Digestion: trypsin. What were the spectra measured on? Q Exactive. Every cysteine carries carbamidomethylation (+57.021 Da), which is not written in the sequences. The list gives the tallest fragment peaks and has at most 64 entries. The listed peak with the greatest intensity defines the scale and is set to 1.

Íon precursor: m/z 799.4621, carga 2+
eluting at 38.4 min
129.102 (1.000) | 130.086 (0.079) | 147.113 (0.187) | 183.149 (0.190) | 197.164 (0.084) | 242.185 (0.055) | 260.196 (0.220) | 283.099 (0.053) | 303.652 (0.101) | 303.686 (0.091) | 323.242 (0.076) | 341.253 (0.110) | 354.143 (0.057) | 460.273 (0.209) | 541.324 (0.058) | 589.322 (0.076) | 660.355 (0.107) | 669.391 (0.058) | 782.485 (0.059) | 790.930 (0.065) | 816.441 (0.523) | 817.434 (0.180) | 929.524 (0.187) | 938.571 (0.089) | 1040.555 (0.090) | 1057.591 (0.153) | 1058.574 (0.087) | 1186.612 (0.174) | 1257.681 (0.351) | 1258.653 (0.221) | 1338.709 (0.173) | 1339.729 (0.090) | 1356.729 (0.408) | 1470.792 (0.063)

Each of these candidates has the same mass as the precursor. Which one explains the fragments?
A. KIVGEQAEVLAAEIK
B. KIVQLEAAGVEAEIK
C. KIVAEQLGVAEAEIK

KIVAEQLGVAEAEIK, listed as C. Matches (b and y ions) = 8 for A, 11 for B and 18 for C.

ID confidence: confident
Assigned peaks: {"y1-H2O": 129.102, "y1-NH3": 130.086, "y1": 147.113, "b2": 242.185, "y2": 260.196, "b3-H2O": 323.242, "b3": 341.253, "y4": 460.273, "b5": 541.324, "y5": 589.322, "y6": 660.355, "b6": 669.391, "b7": 782.485, "y8": 816.441, "y9": 929.524, "b9": 938.571, "y10-NH3": 1040.555, "y10": 1057.591, "y11": 1186.612, "y12": 1257.681, "b13": 1338.709, "y13-NH3": 1339.729, "y13": 1356.729}